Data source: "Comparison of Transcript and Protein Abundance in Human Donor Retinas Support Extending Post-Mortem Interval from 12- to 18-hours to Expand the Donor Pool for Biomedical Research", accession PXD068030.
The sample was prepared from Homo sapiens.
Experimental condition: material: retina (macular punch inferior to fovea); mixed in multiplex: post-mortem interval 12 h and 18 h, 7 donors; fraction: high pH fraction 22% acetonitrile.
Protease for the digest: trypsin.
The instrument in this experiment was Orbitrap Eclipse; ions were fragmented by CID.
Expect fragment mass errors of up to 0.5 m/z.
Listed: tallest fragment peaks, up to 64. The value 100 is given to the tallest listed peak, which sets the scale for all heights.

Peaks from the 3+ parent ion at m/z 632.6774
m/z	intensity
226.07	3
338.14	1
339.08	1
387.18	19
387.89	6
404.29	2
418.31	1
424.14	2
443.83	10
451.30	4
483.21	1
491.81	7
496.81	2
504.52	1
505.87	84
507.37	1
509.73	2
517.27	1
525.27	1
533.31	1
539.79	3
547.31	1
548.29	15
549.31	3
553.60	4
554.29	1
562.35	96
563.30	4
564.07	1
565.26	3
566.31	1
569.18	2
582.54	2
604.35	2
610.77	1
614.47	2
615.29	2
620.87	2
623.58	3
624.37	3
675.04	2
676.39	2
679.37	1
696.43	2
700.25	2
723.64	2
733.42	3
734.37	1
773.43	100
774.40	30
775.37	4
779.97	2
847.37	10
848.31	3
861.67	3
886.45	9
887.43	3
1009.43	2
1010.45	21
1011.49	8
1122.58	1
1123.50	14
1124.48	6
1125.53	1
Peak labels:
y(3)++: 226.07
y(6)++: 387.18
y(7)++: 443.83
y(3): 451.30
b(6)++: 505.87
y(4): 548.29
y(4) isotope: 549.31
b(7)++: 562.35
y(9)++: 582.54
b(4): 733.42
b(4) isotope: 734.37
y(6): 773.43
y(6) isotope: 774.40
b(5): 847.37
b(5) isotope: 848.31
b(12)++: 861.67
y(7): 886.45
y(7) isotope: 887.43
b(6): 1010.45
b(6) isotope: 1011.49
b(7): 1123.50
b(7) isotope: 1124.48
Interpretation: [+304.2071]-IEGENYLPQPIYR
Match confidence: very high
Not ruled out: none in contention
Molecular formula: C81[13C]7H135N19[15N]2O25
Monoisotopic mass: 1895.0114 Da
Mass error: -0.5 ppm
Bond coverage: 7 of 12
Protein match: Thioredoxin reductase-like selenoprotein T (SELENOT, P62341)
Order taken from the database: I1-E4, P8-Q9, I11-Y12